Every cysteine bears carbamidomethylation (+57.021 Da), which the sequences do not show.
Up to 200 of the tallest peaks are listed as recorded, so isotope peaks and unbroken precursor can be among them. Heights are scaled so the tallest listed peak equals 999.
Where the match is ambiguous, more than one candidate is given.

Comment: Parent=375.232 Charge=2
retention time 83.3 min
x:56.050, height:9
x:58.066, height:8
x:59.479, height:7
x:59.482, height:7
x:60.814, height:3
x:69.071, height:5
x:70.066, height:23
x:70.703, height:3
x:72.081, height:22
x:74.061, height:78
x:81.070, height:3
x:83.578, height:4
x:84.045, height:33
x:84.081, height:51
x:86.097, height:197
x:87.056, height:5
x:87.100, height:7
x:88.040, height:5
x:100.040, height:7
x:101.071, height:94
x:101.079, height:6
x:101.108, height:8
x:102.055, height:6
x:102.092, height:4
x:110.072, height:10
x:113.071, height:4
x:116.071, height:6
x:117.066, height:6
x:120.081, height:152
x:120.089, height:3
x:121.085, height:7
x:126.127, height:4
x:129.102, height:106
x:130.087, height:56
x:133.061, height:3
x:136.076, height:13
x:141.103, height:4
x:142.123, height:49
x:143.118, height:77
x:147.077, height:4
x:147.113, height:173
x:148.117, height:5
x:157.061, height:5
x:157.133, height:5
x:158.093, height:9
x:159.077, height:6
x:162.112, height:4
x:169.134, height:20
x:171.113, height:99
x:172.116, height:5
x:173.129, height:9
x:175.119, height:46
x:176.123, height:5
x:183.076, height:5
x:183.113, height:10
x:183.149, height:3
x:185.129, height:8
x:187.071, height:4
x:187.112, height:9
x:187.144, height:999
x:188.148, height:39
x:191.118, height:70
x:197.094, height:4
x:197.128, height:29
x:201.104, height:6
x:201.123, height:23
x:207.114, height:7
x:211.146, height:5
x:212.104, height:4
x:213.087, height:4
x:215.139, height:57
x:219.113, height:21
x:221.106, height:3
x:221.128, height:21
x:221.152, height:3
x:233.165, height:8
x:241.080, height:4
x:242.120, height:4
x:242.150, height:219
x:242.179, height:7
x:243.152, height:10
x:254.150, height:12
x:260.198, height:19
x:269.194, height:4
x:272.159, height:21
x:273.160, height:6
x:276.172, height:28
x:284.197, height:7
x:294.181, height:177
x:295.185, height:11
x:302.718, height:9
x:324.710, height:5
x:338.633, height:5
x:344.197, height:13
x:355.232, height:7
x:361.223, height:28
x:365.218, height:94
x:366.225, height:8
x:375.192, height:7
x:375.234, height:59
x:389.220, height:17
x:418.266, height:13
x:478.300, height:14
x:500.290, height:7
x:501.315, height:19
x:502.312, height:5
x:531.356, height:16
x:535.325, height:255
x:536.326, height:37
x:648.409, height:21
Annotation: 147.11 -> y1+; 294.18 -> y2+; 365.22 -> y3+; 478.30 -> y4+; 535.33 -> y5+; 648.41 -> y6+; 324.71 -> y6++; 215.14 -> b2+; 272.16 -> b3+; 129.10 -> y1-H2O+; 130.09 -> y1-NH3+; 276.17 -> y2-H2O+; 197.13 -> b2-H2O+; 254.15 -> b3-H2O+; 74.06 -> a1+; 187.14 -> a2+; 375.23 -> parent++; 143.12 -> int. IG-CO; 157.13 -> int. LA-CO; 171.11 -> int. IG; 185.13 -> int. LA; 191.12 -> int. AF-CO; 219.11 -> int. AF; 242.15 -> int. GLA; 284.20 -> int. IGL; 355.23 -> int. IGLA; 389.22 -> int. GLAF; 84.08 -> K-NH3 immonium; 86.10 -> L/I immonium; 101.11 -> K immonium; 120.08 -> F immonium; 87.10 -> L/I immonium isotope; 121.09 -> F immonium isotope; 148.12 -> y1+ isotope; 172.12 -> int. IG isotope; 188.15 -> a2+ isotope; 243.15 -> int. GLA isotope; 273.16 -> b3+ isotope; 295.19 -> y2+ isotope; 366.23 -> y3+ isotope; 536.33 -> y5+ isotope
Ranked matches:
* TIGLAFK	secure
Molecular formula: C36H60N8O9; Monoisotopic mass: 748.4483 Da; Intensity explained: 81%; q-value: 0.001; Species: Caenorhabditis elegans; Measured neutral mass: 748.449 Da; Residues whose order the peaks leave open: none

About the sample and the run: Organisms in this study: Caenorhabditis elegans and Homo sapiens. Peptides were produced with trypsin as the protease. Instrument: Q Exactive HF (fragmentation by HCD).